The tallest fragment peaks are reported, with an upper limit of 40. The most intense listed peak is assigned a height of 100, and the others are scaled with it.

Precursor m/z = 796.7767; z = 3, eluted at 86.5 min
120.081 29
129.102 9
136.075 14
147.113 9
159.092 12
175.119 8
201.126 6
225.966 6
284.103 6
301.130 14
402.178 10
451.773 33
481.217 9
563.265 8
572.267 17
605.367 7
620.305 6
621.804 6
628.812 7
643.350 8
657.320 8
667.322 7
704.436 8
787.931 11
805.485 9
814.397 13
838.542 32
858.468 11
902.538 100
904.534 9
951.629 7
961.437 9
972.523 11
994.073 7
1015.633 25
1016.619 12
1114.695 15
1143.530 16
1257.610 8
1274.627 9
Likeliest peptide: WNTPPAFM[Oxidation]LSLVLPTVVM[Oxidation]VLK (confidence 0.99)
Molecular formula: C113H182N24O28S2; Theoretical neutral mass: 2387.2997 Da; Intensity explained: 76%; Backbone bonds with an ion: 12 of 20; Measured neutral mass: 2387.308 Da
Assigned peaks: 902.538 is y8+ | 451.773 is y8++ | 838.542 is y8-CH4SO+ | 120.081 is imm. F | 1015.633 is y9+ | 1143.530 is b10-H2O+ | 1114.695 is y10+ | 301.130 is b2+ | 814.397 is b7+ | 159.092 is imm. W | 402.178 is b3+ | 805.485 is y7+ | 1274.627 is b11+ | 961.437 is b8+ | 147.113 is y1+ | 481.217 is b4-H2O+ | 129.102 is y1-H2O+ | 704.436 is y6+ | 1257.610 is b11-NH3+ | 643.350 is internal PTVVM[Oxidation]V | 994.073 is y18++ | 605.367 is y5+ | 667.322 is b6+ | 951.629 is y9-CH4SO+ | 284.103 is b2-NH3+ | 201.126 is internal LS

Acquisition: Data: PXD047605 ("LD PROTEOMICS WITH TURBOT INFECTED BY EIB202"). The sample originates from Scophthalmus maximus. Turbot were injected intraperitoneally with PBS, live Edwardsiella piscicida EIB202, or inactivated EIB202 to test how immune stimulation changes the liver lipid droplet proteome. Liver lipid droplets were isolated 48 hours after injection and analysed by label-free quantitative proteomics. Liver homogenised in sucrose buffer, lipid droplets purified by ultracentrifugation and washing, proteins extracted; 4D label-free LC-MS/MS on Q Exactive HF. Sample conditions: material: liver lipid droplets; time: 48 hours post-injection; treatment: PBS injection (control). Protease for the digest: trypsin. Setup: Q Exactive HF, HCD.